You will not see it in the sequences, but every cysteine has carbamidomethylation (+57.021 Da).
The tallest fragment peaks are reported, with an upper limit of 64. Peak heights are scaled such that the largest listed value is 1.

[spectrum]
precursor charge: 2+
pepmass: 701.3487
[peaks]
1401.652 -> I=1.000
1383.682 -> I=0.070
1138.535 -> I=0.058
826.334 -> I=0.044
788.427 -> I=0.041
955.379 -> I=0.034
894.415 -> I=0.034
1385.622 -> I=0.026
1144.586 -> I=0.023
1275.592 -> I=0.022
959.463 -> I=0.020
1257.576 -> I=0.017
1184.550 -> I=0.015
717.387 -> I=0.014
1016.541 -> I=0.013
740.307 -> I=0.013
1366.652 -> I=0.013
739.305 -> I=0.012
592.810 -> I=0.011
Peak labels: 788.427 = y7 | 1144.586 = y10 | 1184.550 = b10 | 717.387 = y6 | 1016.541 = y9
First choice: EQQEVADRLDAK
Probability correct: 90%
PTMs: none
Elemental formula: C57H96N18O23
Precursor mass error: -4.8 ppm
Matched intensity: 7%
From protein: Serine hydrolase RBBP9 (Rbbp9, O88851)
Species: Mus musculus
Precursor neutral mass: 1400.683 Da
Order not fixed by the main ion series: E1-Q2, E4-V5, D7-D10, A11-K12

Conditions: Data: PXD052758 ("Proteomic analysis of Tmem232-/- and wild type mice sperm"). Biological source: Mus musculus. Recorded for this sample: material: sperm from caudal epididymis; time: 8 weeks old; multiplexed genotypes: Tmem232 knockout and wild type. Protease: trypsin. These spectra were measured on timsTOF Pro. Where isotope peaks gave a fragment's charge, it was converted to its singly charged m/z.